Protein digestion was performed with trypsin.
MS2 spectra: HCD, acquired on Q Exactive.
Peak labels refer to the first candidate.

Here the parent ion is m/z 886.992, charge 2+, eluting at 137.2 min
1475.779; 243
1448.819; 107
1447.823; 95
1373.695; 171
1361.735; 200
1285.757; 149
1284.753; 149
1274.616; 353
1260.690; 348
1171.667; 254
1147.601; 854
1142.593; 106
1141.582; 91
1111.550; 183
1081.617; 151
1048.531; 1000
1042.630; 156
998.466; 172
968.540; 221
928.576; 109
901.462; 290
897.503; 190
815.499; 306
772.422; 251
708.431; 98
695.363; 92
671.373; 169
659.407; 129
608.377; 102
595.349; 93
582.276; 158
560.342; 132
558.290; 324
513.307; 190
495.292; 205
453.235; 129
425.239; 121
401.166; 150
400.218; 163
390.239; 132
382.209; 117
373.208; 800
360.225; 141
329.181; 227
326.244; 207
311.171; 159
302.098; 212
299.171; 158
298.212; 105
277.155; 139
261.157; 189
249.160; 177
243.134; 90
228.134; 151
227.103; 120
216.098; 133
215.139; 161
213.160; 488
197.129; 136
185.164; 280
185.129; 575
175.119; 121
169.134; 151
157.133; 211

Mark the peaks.
373.208 -> y3, 558.290 -> y5, 671.373 -> y6, 772.422 -> y7, 901.462 -> y8, 1048.531 -> y9, 1147.601 -> y10, 1260.690 -> y11, 1361.735 -> y12, 1475.779 -> y13, 185.129 -> b2, 298.212 -> b3, 513.307 -> b5, 495.292 -> b5-H2O, 608.377 -> b6-H2O, 708.431 -> b7-NH3, 157.133 -> a2, 185.164 -> LV-CO internal, 197.129 -> TL-H2O internal, 213.160 -> LV internal, 215.139 -> TL internal, 216.098 -> NT internal, 227.103 -> PE internal, 228.134 -> LN internal, 299.171 -> ALN internal, 311.171 -> LNT-H2O internal, 329.181 -> LNT internal, 400.218 -> ALNT internal

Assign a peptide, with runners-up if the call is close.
{"IALNTLVFETLGQPEK": "99%"}

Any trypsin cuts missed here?
The peptide contains none.

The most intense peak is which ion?
Ion: y9. m/z: 1048.531. Corresponds to the last 9 residues (FETLGQPEK), charge 1+.

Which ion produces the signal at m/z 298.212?
What appears at m/z 298.212 is b3, namely the first 3 residues (IAL), charge 1+.